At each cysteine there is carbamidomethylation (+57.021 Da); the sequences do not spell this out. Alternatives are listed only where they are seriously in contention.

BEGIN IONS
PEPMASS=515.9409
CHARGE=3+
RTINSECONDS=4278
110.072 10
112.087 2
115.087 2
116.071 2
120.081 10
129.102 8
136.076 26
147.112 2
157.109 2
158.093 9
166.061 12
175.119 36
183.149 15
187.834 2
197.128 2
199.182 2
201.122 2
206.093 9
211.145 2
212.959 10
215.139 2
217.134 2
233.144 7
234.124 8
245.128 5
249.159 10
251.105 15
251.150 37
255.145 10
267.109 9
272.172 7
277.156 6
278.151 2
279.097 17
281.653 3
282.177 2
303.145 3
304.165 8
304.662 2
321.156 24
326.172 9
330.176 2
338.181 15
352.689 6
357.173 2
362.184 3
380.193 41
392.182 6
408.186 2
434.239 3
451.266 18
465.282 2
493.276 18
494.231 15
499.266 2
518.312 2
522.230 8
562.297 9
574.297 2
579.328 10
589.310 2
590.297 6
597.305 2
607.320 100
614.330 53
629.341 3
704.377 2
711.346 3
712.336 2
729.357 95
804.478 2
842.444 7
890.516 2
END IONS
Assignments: [(175.119, "y1"), (338.181, "y2"), (451.266, "y3"), (614.330, "y4"), (729.357, "y5"), (842.444, "y6"), (251.150, "b2"), (380.193, "b3"), (493.276, "b4"), (607.320, "b5"), (304.165, "b5++"), (704.377, "b6"), (352.689, "b6++"), (157.109, "y1-H2O"), (158.093, "y1-NH3"), (321.156, "y2-NH3"), (434.239, "y3-NH3"), (597.305, "y4-NH3"), (711.346, "y5-H2O"), (712.336, "y5-NH3"), (362.184, "b3-H2O"), (589.310, "b5-H2O"), (590.297, "b5-NH3"), (465.282, "a4"), (579.328, "a5"), (183.149, "int(PL-CO)"), (211.145, "int(PL)"), (249.159, "int(YI-CO)"), (251.105, "int(DY-CO)"), (267.109, "int(HE)"), (277.156, "int(YI)"), (279.097, "int(DY)"), (326.172, "int(PLD)"), (392.182, "int(LDY)"), (110.072, "immonium H"), (112.087, "immonium R-NH3"), (136.076, "immonium Y")]
Call: IHEINPLDYIYR [secure]
Modified residues: none; Molecular formula: C72H108N18O20; Calculated monoisotopic mass: 1544.7987 Da; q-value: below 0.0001; Protein: Poly [ADP-ribose] polymerase (DPMN_097140, A0A9D4R635); Residues: 684-695; Neutral mass: 1544.801 Da; Order not fixed by the main ion series: I1-H2

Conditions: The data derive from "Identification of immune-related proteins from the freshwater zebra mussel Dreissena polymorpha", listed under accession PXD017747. organism=Dreissena polymorpha. The peptides result from digestion with trypsin. The mass spectrometer was Q Exactive HF.